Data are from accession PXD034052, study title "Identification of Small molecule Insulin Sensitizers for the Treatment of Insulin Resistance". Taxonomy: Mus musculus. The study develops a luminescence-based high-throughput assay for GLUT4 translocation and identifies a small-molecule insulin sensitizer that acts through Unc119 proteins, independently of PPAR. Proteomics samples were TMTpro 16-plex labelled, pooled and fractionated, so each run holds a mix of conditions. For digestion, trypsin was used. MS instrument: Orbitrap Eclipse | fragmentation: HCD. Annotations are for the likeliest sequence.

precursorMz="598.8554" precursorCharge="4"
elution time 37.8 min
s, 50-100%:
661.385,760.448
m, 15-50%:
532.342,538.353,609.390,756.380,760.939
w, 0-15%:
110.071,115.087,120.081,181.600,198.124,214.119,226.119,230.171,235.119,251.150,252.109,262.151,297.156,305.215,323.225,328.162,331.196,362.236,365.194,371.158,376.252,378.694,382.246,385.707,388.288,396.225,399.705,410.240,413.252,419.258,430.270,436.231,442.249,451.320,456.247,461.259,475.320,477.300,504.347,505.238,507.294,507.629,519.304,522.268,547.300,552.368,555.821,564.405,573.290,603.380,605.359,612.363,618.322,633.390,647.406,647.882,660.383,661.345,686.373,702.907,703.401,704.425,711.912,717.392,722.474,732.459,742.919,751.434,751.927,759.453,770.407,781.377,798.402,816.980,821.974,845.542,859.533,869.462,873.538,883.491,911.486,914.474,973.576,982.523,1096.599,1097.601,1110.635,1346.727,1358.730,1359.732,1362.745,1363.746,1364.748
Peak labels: 451.320 = y1; 538.353 = y2; 609.390 = y3; 722.474 = y4; 859.533 = y5; 430.270 = y5 2+; 973.576 = y6; 1110.635 = y7; 555.821 = y7 2+; 612.363 = y8 2+; 647.882 = y9 2+; 711.912 = y10 2+; 507.294 = y11 3+; 816.980 = y12 2+; 362.236 = b1; 419.258 = b2; 532.342 = b3; 661.385 = b4; 760.448 = b5; 873.538 = b6; 702.907 = y10-H2O 2+; 703.401 = y10-NH3 2+; 751.434 = y11-H2O 2+; 751.927 = y11-NH3 2+; 504.347 = a3; 633.390 = a4; 732.459 = a5; 845.542 = a6; 198.124 = internal-PQ-CO; 226.119 = internal-PQ; 251.150 = internal-LH; 252.109 = internal-HN; 297.156 = internal-PQA; 365.194 = internal-LHN; 410.240 = internal-LPQA; 436.231 = internal-ALHN; 547.300 = internal-PQALH; 661.345 = internal-PQALHN; 110.071 = Imm-H; 305.215 = whole tag; 507.629 = y11 3+ M+1
Candidates, best first:
1) [TMTpro]-GGLEVLPQALHNHLASK[TMTpro] | almost certain
Formula: C95[13C]14H180N26[15N]4O29
Error: +1.7 ppm
Share of listed intensity explained: 69%
Bond coverage: 16 of 16
Protein: Protoporphyrinogen oxidase (Ppox, P51175)
Location: 231-247
Protein's organism: Mus musculus
Precursor neutral mass: 2391.392 Da